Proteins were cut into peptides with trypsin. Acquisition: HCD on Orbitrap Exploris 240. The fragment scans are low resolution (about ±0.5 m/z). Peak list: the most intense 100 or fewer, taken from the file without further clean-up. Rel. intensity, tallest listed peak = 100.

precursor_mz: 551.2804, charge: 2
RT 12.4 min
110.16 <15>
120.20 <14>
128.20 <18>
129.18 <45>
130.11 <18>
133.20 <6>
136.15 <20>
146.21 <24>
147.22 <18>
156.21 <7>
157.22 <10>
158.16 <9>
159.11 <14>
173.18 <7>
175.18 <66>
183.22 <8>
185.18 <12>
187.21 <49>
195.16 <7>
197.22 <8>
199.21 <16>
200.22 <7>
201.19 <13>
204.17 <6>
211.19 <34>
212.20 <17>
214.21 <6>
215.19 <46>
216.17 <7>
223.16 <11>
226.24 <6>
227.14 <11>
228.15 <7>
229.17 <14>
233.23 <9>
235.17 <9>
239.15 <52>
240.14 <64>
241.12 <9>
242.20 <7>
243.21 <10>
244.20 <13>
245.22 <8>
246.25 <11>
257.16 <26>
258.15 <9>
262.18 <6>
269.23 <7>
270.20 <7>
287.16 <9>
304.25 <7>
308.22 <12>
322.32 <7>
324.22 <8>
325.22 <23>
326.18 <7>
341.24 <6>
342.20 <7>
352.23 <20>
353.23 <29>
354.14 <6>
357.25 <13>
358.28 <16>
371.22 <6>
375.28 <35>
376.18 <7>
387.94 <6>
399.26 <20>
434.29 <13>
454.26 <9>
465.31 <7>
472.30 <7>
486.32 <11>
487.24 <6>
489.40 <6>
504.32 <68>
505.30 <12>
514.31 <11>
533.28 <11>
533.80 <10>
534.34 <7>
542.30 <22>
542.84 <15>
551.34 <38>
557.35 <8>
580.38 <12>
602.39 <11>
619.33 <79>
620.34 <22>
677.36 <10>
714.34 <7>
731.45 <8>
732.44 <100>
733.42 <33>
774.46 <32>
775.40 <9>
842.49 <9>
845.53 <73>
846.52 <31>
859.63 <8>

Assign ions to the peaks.
- y1, 175.18
- y2, 304.25
- y3, 375.28
- y4, 504.32
- y5, 619.33
- y6, 732.44
- y7, 845.53
- b2, 257.16
- y1-H2O, 157.22
- y2-NH3, 287.16
- y3-H2O, 357.25
- y4-H2O, 486.32
- y6-H2O, 714.34
- b2-H2O, 239.15
- b2-NH3, 240.14
- b3-H2O, 352.23
- b3-NH3, 353.23
- b4-H2O, 465.31
- b5-H2O, 580.38
- a2, 229.17
- a3, 342.20
- precursor-H2O++, 542.30
- b3-NH3 isotope, 354.14
- y3 isotope, 376.18
- y4 isotope, 505.30
- y5 isotope, 620.34
- y6 isotope, 733.42
- y7 isotope, 846.52

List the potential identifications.
* QQILDEAER, probability 99%

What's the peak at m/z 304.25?
The signal at m/z 304.25 corresponds to y2, namely the last 2 residues (ER), charge 1+.

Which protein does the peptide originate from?
T-complex protein 1 subunit beta (409809, A0A7M7R5N3), residues 379 to 387.

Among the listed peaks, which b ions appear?
b2.

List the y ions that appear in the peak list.
y1, y2, y3, y4, y5, y6 and y7.